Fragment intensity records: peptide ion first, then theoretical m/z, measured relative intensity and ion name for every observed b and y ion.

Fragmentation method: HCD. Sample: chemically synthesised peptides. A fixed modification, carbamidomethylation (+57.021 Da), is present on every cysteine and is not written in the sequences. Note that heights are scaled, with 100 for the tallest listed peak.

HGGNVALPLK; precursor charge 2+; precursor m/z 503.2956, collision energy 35
[147.11,60] y_1; [195.09,26] b_2; [252.11,4] b_3; [260.20,19] y_2; [268.63,14] b_6^2+; [325.17,7] b_7^2+; [357.25,97] y_3; [366.15,8] b_4;
[373.70,4] b_8^2+; [465.22,24] b_5; [470.33,9] y_4; [536.26,61] b_6; [541.37,3] y_5; [649.34,100] b_7; [746.39,5] b_8; [811.50,5] y_8;
[859.48,5] b_9; [868.53,21] y_9

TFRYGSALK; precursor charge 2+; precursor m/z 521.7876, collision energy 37
[147.11,71] y_1; [249.12,4] b_2; [260.20,15] y_2; [331.23,2] y_3; [356.67,2] b_6^2+; [392.19,2] b_7^2+; [405.22,11] b_3; [418.27,2] y_4;
[471.26,2] y_8^2+; [475.29,3] y_5; [568.29,2] b_4; [625.31,3] b_5; [638.35,4] y_6; [712.34,28] b_6; [783.38,100] b_7; [794.45,3] y_7;
[896.46,24] b_8; [941.52,2] y_8

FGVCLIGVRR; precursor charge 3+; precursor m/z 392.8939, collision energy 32
[166.11,1] y_2^2+; [175.12,25] y_1; [205.10,12] b_2; [244.16,3] y_4^2+; [300.70,6] y_5^2+; [304.17,1] b_3; [357.24,11] y_6^2+; [430.29,1] y_3;
[437.26,55] y_7^2+; [464.20,1] b_4; [486.79,24] y_8^2+; [487.31,20] y_4; [515.30,100] y_9^2+; [600.39,7] y_5; [713.48,3] y_6; [873.51,6] y_7

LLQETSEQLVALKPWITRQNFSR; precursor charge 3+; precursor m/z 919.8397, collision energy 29
[175.12,17] y_1; [227.18,30] b_2; [326.16,5] y_5^2+; [355.23,28] b_3; [484.28,10] b_4; [585.32,6] b_5; [652.85,31] y_10^2+; [716.89,24] y_11^2+;
[773.44,11] y_12^2+; [801.40,6] b_7; [808.95,60] y_13^2+; [858.49,74] y_14^2+; [908.47,8] y_7; [915.03,45] y_15^2+; [929.46,6] b_8; [979.06,44] y_16^2+;
[1042.54,9] b_9; [1043.58,39] y_17^2+; [1087.10,88] y_18^2+; [1137.62,99] y_19^2+; [1202.14,100] y_20^2+; [1266.17,68] y_21^2+; [1304.69,7] y_10

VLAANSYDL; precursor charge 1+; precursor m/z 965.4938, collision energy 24
[213.16,6] b_2; [247.13,2] y_2; [284.20,15] b_3; [355.23,15] b_4; [410.19,10] y_3; [469.28,44] b_5; [497.22,6] y_4; [556.31,47] b_6;
[611.27,44] y_5; [682.30,42] y_6; [719.37,56] b_7; [753.34,51] y_7; [834.40,100] b_8; [866.43,5] y_8

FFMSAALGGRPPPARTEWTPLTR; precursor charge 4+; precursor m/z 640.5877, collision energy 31
[175.12,4] y_1; [295.14,16] b_2; [426.18,1] b_3; [597.99,3] y_16^3+; [635.69,3] y_17^3+; [659.37,8] y_18^3+; [664.36,1] y_11^2+; [683.04,10] y_19^3+;
[712.06,43] y_20^3+; [724.37,1] b_20^3+; [755.74,100] y_21^3+; [761.41,4] y_13^2+; [773.43,2] y_6; [804.76,17] y_22^3+; [829.44,1] b_16^2+

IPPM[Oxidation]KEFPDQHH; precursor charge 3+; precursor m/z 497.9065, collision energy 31
[156.08,65] y_1; [211.14,23] b_2; [293.14,7] y_2; [317.14,24] y_5^2+; [390.67,4] y_6^2+; [421.19,12] y_3; [519.24,2] y_8^2+; [536.22,8] y_4;
[592.76,7] y_9^2+; [600.29,4] b_10^2+; [633.27,40] y_5; [641.29,100] y_10^2+; [668.82,1] b_11^2+; [689.81,40] y_11^2+; [780.34,10] y_6; [859.44,1] b_7;
[909.38,5] y_7; [1037.48,7] y_8

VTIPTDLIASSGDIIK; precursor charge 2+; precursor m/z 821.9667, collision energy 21
[147.11,1] y_1; [201.12,6] b_2; [260.20,1] y_2; [314.21,2] b_3; [373.28,1] y_3; [411.26,1] b_4; [488.31,1] y_4; [512.31,1] b_5;
[545.33,2] y_5; [627.33,2] b_6; [632.36,3] y_6; [665.37,100] y_13^2+; [719.39,7] y_7; [721.91,25] y_14^2+; [740.42,2] b_7; [772.43,1] y_15^2+;
[790.43,12] y_8; [853.50,2] b_8; [903.51,8] y_9; [924.54,1] b_9; [1011.57,1] b_10; [1016.60,3] y_10; [1131.63,2] y_11; [1232.67,2] y_12;
[1270.65,1] b_13; [1329.73,44] y_13; [1383.74,1] b_14; [1442.81,2] y_14; [1496.82,1] b_15; [1543.86,1] y_15

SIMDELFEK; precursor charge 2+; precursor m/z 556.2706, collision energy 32
[147.11,5] y_1; [201.12,43] b_2; [276.16,9] y_2; [332.16,1] b_3; [423.22,22] y_3; [447.19,1] b_4; [456.21,4] y_7^2+; [512.75,1] y_8^2+;
[536.31,11] y_4; [576.23,1] b_5; [665.35,17] y_5; [689.32,1] b_6; [780.38,34] y_6; [911.42,100] y_7; [1024.50,1] y_8

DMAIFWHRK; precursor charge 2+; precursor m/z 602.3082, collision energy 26
[147.11,36] y_1; [247.07,38] b_2; [318.11,70] b_3; [387.21,9] y_5^2+; [431.20,12] b_4; [440.27,12] y_3; [443.76,18] y_6^2+; [479.27,40] y_7^2+;
[529.26,13] b_8^2+; [544.79,14] y_8^2+; [626.35,34] y_4; [773.42,100] y_5; [957.54,18] y_7; [1057.50,74] b_8

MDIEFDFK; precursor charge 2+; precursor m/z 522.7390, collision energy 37
[147.11,33] y_1; [247.07,44] b_2; [294.18,100] y_2; [360.16,3] b_3; [409.21,27] y_3; [489.20,2] b_4; [556.28,33] y_4; [685.32,26] y_5;
[798.40,19] y_6; [913.43,24] y_7

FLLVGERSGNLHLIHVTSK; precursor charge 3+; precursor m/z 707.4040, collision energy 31
[147.11,17] y_1; [234.14,19] y_2; [261.16,85] b_2; [335.19,24] y_3; [374.24,27] b_3; [434.26,16] y_4; [467.78,13] y_8^2+; [473.31,2] b_4;
[537.29,2] b_10^2+; [571.32,27] y_5; [662.36,26] b_12^2+; [684.40,25] y_6; [718.90,15] b_13^2+; [731.42,2] y_13^2+; [775.45,7] b_14^2+; [797.49,25] y_7;
[824.45,57] y_15^2+; [843.98,18] b_15^2+; [873.98,63] y_16^2+; [893.51,9] b_16^2+; [930.53,100] y_17^2+; [934.55,10] y_8; [987.07,11] y_18^2+; [1073.57,9] b_10;
[1186.66,18] b_11

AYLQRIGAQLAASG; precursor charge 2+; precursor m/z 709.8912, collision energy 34
[163.07,58] y_2; [234.11,18] y_3; [235.11,54] b_2; [305.15,4] y_4; [348.19,12] b_3; [401.73,4] b_7^2+; [418.23,3] y_5; [437.25,11] b_8^2+;
[501.28,71] b_9^2+; [557.82,31] b_10^2+; [593.34,6] b_11^2+; [632.35,33] b_5; [672.38,1] b_13^2+; [745.44,17] b_6; [802.46,16] b_7; [873.49,36] b_8;
[943.53,9] y_10; [1001.55,100] b_9; [1071.59,9] y_11; [1114.64,25] b_10; [1184.67,10] y_12; [1185.67,25] b_11; [1256.71,7] b_12

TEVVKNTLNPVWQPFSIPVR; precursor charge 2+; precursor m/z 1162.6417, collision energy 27
[175.12,12] y_1; [231.10,17] b_2; [330.17,39] b_3; [371.24,64] y_3; [429.23,25] b_4; [557.33,8] b_5; [571.36,9] y_5; [671.37,14] b_6;
[772.42,12] b_7; [815.48,69] y_7; [885.50,29] b_8; [943.54,40] y_8; [948.53,23] y_16^2+; [998.06,11] y_17^2+; [999.55,45] b_9; [1047.60,12] y_18^2+;
[1129.62,30] y_9; [1195.67,13] b_11; [1228.68,7] y_10; [1325.74,100] y_11; [1381.75,14] b_12; [1439.78,52] y_12; [1509.81,17] b_13; [1653.91,15] y_14;
[1767.95,34] y_15; [1896.05,5] y_16; [1954.04,7] b_17